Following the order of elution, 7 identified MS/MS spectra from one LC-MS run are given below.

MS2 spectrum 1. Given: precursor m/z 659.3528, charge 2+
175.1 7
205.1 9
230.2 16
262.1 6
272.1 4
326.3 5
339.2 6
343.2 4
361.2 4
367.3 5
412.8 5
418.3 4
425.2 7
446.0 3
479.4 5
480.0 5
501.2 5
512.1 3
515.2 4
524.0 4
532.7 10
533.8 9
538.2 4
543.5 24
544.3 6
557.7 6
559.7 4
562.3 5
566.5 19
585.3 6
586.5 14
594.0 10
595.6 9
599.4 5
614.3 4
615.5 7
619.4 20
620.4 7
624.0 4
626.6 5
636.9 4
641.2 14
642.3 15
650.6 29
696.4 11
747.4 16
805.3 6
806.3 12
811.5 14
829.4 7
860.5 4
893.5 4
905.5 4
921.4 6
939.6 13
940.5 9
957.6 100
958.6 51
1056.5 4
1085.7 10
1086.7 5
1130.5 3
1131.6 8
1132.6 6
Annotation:
* 262.1 = y2 +DK
* 425.2 = y3 +Y
* 562.3 = y4 +H
* 619.4 = y5 +G
* 747.4 = y6 +K
* 860.5 = y7 +L
* 957.6 = y8 +P
* 479.4 = y8++
* 1085.7 = y9 +K
* 543.5 = y9++
* 594.0 = y10++ +T
* 361.2 = b3 +MTK
* 893.5 = b8
* 1056.5 = b9 +Y
* 586.5 = b10++ +D
* 939.6 = y8-H2O
* 343.2 = b3-H2O
* 205.1 = a2
* 650.6 = precursor-H2O++
* 620.4 = y5 isotope
* 940.5 = y8-H2O isotope
* 958.6 = y8 isotope
* 1086.7 = y9 isotope
Hits:
#1 MTKPLKGHYDK [99%]
Modifications: none
Share of listed intensity explained: 56%

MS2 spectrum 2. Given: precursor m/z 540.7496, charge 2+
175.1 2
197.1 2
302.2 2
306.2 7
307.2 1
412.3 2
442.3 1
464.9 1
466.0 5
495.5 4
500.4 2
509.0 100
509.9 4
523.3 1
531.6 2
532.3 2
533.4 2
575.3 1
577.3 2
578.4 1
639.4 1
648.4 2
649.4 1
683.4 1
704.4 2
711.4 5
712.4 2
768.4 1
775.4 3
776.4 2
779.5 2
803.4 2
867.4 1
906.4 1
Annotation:
* 306.2 = y2 +MR
* 775.4 = b7
* 531.6 = precursor-H2O++
* 776.4 = b7 isotope
Hits:
#1 GRVEGM(+15.99)EMR [90%]
Modifications: oxidation on M6
Share of listed intensity explained: 8%

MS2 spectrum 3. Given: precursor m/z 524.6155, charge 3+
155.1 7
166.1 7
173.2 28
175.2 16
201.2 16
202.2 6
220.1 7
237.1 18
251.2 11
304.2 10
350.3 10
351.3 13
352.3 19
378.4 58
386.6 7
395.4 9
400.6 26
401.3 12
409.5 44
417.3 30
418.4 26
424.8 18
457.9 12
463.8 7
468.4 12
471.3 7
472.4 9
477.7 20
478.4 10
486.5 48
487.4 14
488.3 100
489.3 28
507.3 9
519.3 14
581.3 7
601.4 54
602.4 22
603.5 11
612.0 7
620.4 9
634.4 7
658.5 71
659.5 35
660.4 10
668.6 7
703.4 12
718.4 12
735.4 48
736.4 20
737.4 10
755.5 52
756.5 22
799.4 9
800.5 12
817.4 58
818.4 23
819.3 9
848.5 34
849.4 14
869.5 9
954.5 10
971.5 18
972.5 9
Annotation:
* 175.2 = y1 +R
* 304.2 = y2 +E
* 417.3 = y3 +L
* 488.3 = y4 +A
* 601.4 = y5 +L
* 658.5 = y6 +G
* 755.5 = y7 +P
* 378.4 = y7++
* 869.5 = y8 +N
* 612.0 = y11++ +HTD
* 668.6 = y12++ +L
* 237.1 = b2 +VH
* 350.3 = b3 +L
* 703.4 = b6 +HTD
* 352.3 = b6++
* 817.4 = b7 +N
* 409.5 = b7++
* 457.9 = b8++ +P
* 971.5 = b9 +G
* 486.5 = b9++
* 471.3 = y4-NH3
* 220.1 = b2-NH3
* 799.4 = b7-H2O
* 489.3 = y4 isotope
* 602.4 = y5 isotope
* 659.5 = y6 isotope
* 756.5 = y7 isotope
* 818.4 = b7 isotope
* 972.5 = b9 isotope
Hits:
#1 VHLHTDNPGLALER [99%]
Modifications: none
Share of listed intensity explained: 62%

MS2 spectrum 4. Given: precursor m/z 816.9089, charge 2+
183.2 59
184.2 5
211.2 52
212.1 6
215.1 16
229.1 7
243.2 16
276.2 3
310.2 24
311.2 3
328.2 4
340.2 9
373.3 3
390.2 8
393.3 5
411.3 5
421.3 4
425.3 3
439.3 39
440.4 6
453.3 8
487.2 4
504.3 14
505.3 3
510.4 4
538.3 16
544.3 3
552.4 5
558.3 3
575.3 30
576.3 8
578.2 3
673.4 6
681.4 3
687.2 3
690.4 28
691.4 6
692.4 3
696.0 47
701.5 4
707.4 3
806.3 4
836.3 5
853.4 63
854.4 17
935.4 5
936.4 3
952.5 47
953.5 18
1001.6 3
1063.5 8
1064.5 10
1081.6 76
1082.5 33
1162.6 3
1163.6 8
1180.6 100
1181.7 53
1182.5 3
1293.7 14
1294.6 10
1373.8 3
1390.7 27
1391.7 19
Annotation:
* 276.2 = y2 +EK
* 390.2 = y3 +N
* 504.3 = y4 +N
* 575.3 = y5 +A
* 690.4 = y6 +D
* 853.4 = y7 +Y
* 952.5 = y8 +V
* 1081.6 = y9 +E
* 1180.6 = y10 +V
* 1293.7 = y11 +I
* 1390.7 = y12 +P
* 696.0 = y12++
* 243.2 = b2 +LE
* 340.2 = b3 +P
* 453.3 = b4 +I
* 552.4 = b5 +V
* 681.4 = b6 +E
* 373.3 = y3-NH3
* 487.2 = y4-NH3
* 558.3 = y5-NH3
* 673.4 = y6-NH3
* 836.3 = y7-NH3
* 935.4 = y8-NH3
* 1063.5 = y9-H2O
* 1064.5 = y9-NH3
* 1162.6 = y10-H2O
* 1163.6 = y10-NH3
* 215.1 = a2
* 425.3 = a4
* 505.3 = y4 isotope
* 576.3 = y5 isotope
* 691.4 = y6 isotope
* 854.4 = y7 isotope
* 936.4 = y8-NH3 isotope
* 953.5 = y8 isotope
* 1082.5 = y9 isotope
* 1181.7 = y10 isotope
* 1294.6 = y11 isotope
* 1391.7 = y12 isotope
Hits:
#1 LEPIVEVYDANNEK [99%]
Modifications: none
Share of listed intensity explained: 73%

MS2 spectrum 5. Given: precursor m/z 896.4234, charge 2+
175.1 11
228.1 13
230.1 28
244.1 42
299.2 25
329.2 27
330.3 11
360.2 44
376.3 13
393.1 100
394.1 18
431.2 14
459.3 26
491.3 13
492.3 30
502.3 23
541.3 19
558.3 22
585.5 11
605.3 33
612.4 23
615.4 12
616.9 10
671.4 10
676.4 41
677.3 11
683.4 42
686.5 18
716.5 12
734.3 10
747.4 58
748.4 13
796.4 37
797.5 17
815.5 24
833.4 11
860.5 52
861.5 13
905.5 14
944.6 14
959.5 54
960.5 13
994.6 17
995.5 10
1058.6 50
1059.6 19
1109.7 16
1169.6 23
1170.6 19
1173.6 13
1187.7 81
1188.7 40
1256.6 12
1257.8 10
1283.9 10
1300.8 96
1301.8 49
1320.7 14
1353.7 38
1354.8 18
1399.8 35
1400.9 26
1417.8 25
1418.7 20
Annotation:
* 175.1 = y1 +R
* 393.1 = y3 +AM(+15.99)
* 605.3 = y5 +PD
* 676.4 = y6 +A
* 747.4 = y7 +A
* 860.5 = y8 +I
* 959.5 = y9 +V
* 1058.6 = y10 +V
* 1173.6 = y11 +D
* 1320.7 = y12 +F
* 1417.8 = y13 +P
* 244.1 = b3 +AGD
* 734.3 = b7
* 833.4 = b8 +V
* 1187.7 = b12
* 1399.8 = b14 +PD
* 376.3 = y3-NH3
* 491.3 = y4-NH3
* 716.5 = b7-H2O
* 815.5 = b8-H2O
* 1169.6 = b12-H2O
* 394.1 = y3 isotope
* 677.3 = y6 isotope
* 748.4 = y7 isotope
* 861.5 = y8 isotope
* 960.5 = y9 isotope
* 1059.6 = y10 isotope
* 1170.6 = b12-H2O isotope
* 1188.7 = b12 isotope
* 1400.9 = b14 isotope
* 1418.7 = y13 isotope
Hits:
#1 AGDMPFDVVIAAPDAM(+15.99)R [99%]
Modifications: oxidation on M16
Share of listed intensity explained: 54%

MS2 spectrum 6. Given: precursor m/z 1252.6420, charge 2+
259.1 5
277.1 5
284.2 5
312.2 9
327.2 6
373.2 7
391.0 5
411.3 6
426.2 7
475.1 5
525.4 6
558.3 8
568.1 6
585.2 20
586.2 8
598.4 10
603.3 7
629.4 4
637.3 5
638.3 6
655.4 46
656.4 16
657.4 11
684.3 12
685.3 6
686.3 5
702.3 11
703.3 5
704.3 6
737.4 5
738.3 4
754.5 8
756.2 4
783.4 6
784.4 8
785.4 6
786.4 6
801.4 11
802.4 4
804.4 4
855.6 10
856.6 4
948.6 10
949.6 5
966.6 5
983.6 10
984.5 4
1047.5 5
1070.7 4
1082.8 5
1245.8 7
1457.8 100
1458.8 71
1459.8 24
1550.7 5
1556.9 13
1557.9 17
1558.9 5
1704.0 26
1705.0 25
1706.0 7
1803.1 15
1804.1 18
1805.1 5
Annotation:
* 598.4 = y5
* 655.4 = y6 +G
* 754.5 = y7 +V
* 855.6 = y8 +T
* 983.6 = y9 +Q
* 1082.8 = y10 +V
* 1245.8 = y11 +Y
* 1457.8 = y13 +PD
* 1556.9 = y14 +V
* 1704.0 = y15 +F
* 1803.1 = y16 +V
* 277.1 = b2 +EM(+15.99)
* 391.0 = b3 +N
* 603.3 = b5 +PD
* 702.3 = b6 +V
* 801.4 = b7 +V
* 948.6 = b8 +F
* 1047.5 = b9 +V
* 637.3 = y6-H2O
* 638.3 = y6-NH3
* 737.4 = y7-NH3
* 966.6 = y9-NH3
* 259.1 = b2-H2O
* 373.2 = b3-H2O
* 585.2 = b5-H2O
* 684.3 = b6-H2O
* 783.4 = b7-H2O
* 784.4 = b7-NH3
* 656.4 = y6 isotope
* 703.3 = b6 isotope
* 802.4 = b7 isotope
* 856.6 = y8 isotope
* 949.6 = b8 isotope
* 984.5 = y9 isotope
* 1458.8 = y13 isotope
* 1705.0 = y15 isotope
* 1804.1 = y16 isotope
Hits:
#1 EM(+15.99)NPDVVFVPDYVQTVGPILQK [99%]
Modifications: oxidation on M2
Share of listed intensity explained: 74%

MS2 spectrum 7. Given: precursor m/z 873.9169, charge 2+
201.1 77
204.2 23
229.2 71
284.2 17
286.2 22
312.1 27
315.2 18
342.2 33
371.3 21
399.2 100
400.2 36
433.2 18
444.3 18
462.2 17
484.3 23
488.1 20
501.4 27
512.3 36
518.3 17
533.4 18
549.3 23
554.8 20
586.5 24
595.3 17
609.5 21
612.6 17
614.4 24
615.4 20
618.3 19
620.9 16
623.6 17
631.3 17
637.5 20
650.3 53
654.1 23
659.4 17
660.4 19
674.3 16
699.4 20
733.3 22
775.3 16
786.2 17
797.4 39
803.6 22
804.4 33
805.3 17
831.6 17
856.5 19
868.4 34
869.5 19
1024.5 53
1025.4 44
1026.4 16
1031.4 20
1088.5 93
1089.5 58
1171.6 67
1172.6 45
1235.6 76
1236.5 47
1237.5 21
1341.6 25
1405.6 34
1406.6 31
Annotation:
* 204.2 = y2 +GK
* 462.2 = y4 +EE
* 549.3 = y5 +S
* 650.3 = y6 +T
* 797.4 = y7 +M(+15.99)
* 868.4 = y8 +A
* 1031.4 = y9 +Y
* 1088.5 = y10 +G
* 1235.6 = y11 +F
* 618.3 = y11++
* 1405.6 = y13 +GL
* 229.2 = b2 +DL
* 342.2 = b3 +L
* 399.2 = b4 +G
* 512.3 = b5 +L
* 659.4 = b6 +F
* 315.2 = y3-H2O
* 444.3 = y4-H2O
* 201.1 = a2
* 371.3 = a4
* 484.3 = a5
* 400.2 = b4 isotope
* 869.5 = y8 isotope
* 1089.5 = y10 isotope
* 1236.5 = y11 isotope
* 1406.6 = y13 isotope
Hits:
#1 DLLGLFGYAM(+15.99)TSEEGK [99%]
Modifications: oxidation on M10
Share of listed intensity explained: 54%

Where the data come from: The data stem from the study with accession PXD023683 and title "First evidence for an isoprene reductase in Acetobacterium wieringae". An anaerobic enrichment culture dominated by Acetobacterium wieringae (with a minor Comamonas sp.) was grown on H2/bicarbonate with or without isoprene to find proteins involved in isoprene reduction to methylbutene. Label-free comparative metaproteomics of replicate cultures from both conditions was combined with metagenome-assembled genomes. Experimental condition: organism: enrichment culture (Acetobacterium wieringae and Comamonas sp.); material: cells; medium: H2/bicarbonate minimal medium; treatment: no isoprene; time: 10 days. Protein digestion was performed with trypsin. Mass spectrometer Orbitrap Fusion Lumos, fragmentation HCD. Fragment m/z values are accurate only to about 0.5.